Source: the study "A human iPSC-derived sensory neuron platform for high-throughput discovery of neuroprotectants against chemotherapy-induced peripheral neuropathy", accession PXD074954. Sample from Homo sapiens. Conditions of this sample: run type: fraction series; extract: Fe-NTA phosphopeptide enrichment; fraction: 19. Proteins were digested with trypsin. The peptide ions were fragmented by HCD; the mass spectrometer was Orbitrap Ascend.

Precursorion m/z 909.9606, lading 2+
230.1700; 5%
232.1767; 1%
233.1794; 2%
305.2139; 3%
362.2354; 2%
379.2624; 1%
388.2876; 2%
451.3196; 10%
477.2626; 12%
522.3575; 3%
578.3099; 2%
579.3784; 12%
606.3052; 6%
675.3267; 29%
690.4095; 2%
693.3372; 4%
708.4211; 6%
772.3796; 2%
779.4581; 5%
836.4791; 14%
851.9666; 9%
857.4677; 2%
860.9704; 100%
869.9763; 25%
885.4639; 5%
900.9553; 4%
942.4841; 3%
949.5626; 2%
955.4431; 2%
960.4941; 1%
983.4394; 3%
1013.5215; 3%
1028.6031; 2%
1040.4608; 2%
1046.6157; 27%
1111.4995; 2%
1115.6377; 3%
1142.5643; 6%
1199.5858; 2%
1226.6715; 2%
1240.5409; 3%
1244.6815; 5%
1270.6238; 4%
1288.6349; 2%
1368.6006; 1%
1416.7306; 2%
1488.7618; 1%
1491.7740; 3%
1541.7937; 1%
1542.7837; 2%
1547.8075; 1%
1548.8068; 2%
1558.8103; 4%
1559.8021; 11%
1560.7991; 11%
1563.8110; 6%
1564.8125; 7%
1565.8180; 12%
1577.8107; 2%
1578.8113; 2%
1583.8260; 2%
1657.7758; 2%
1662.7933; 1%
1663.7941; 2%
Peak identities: y1 +K(+304.21) (451.32); y2 +A (522.36); y3 +G (579.38); y4 +E (708.42); y5 +A (779.46); y6 +G (836.48); y7 +L (949.56); y8 +P (1046.62); b1 +(+304.21)-G (362.24); b2 +D (477.26); b3 +E (606.31); b6 +S(+79.97)PL (983.44); b7 +G (1040.46); b8 +A (1111.50); b9 +E (1240.54); b11 +GA (1368.60); y4-H2O (690.41); y8-H2O (1028.60); y9-H3PO4 (1115.64); y10-H3PO4 (1244.68); b4-H3PO4 (675.33); b5-H3PO4 (772.38); b6-H3PO4 (885.46); b7-H3PO4 (942.48); b8-H3PO4 (1013.52); b9-H3PO4 (1142.56); b10-H3PO4 (1199.59); b11-H3PO4 (1270.62); a3 (578.31); a6 (955.44); prec-H3PO4++ (860.97); prec-H2O++ (900.96); tag ion (305.21)
Top hit: (+304.21)-GDES(+79.97)PLGAEGAK(+304.21)
How sure: confident, 99%
Competing matches: -
Calculated mass: 1817.9058 Da; Intensity explained: 69%; Protein: Paralemmin-3 (PALM3, A6NDB9); Species: Homo sapiens; Precursor neutral mass: 1817.907 Da; Order taken from the database: none